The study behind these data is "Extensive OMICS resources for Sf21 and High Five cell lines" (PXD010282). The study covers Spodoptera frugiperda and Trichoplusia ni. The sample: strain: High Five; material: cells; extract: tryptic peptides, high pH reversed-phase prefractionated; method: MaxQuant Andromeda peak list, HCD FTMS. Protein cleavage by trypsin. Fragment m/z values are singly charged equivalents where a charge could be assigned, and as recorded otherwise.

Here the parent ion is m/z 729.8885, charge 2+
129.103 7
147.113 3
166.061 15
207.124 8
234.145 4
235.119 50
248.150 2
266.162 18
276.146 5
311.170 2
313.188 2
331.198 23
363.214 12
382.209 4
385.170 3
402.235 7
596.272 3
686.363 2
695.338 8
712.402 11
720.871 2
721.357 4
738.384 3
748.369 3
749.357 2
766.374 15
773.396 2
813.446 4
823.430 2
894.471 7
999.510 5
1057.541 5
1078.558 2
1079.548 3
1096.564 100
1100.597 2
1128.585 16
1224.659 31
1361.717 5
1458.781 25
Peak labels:
y11 1096.564
b2 235.119
y12 1224.659
y3 331.198
int(HK) 266.162
b11 1128.585
b3 363.214
y7 712.402
a2 207.124
y4 402.235
y1-H2O 129.103
b10 1057.541
y10 999.510
y13 1361.717
y8 813.446
y2 234.145
int(PNVA) 382.209
y11-NH3 1079.548
int(PGET) 385.170
y1 147.113
int(PGETPN) 596.272
int(PNV) 311.170
y11-H2O 1078.558
y3-H2O 313.188
Rank 1: PHKPGETPNVAPSK
Match probability: 99%
Calculated monoisotopic mass: 1457.7627 Da
Explained intensity: 77%
Cleavages seen: 10 of 13
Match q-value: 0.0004
From protein: Eukaryotic translation initiation factor 2A (LOC113492764, A0A7E5VD70)
Position in protein: 459-472
Protein's organism: Trichoplusia ni
Residues the ladder does not order: G5-E6, P8-V10